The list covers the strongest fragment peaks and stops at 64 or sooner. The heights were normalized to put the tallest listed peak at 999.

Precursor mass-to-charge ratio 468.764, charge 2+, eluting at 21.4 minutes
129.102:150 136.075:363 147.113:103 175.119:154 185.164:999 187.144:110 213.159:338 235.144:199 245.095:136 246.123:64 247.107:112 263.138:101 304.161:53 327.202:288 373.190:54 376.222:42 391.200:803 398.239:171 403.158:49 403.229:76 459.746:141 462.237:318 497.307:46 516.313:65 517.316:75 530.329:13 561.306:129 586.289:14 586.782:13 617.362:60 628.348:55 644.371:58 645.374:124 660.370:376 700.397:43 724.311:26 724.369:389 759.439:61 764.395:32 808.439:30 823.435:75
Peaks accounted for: [(147.11, "y_1 +K"), (391.20, "y_3 +PM(+15.99)"), (462.24, "y_4 +A"), (561.31, "y_5 +V"), (724.37, "y_6 +Y"), (823.44, "y_7 +V"), (213.16, "b_2 +IV"), (376.22, "b_3 +Y"), (129.10, "y_1-H2O"), (327.20, "y_3-CH4SO"), (373.19, "y_3-H2O"), (398.24, "y_4-CH4SO"), (497.31, "y_5-CH4SO"), (660.37, "y_6-CH4SO"), (759.44, "y_7-CH4SO"), (185.16, "a_2"), (235.14, "VY-CO internal"), (245.10, "PM(+15.99) internal"), (263.14, "VY internal"), (136.08, "imm(Y)")]
Rank 1: IVYVAPM(+15.99)K, probability 99%
Modifications: oxidation on M7 | Chemical formula: C44H73N9O11S | Calculated mass: 935.5150 Da | Cleavages seen: 6 of 7 | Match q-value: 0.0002 | Organism: Homo sapiens

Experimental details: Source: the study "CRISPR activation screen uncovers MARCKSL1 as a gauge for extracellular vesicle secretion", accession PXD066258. Sampled organism(s): Homo sapiens. enzyme=trypsin. Tandem mass spectra were obtained by HCD.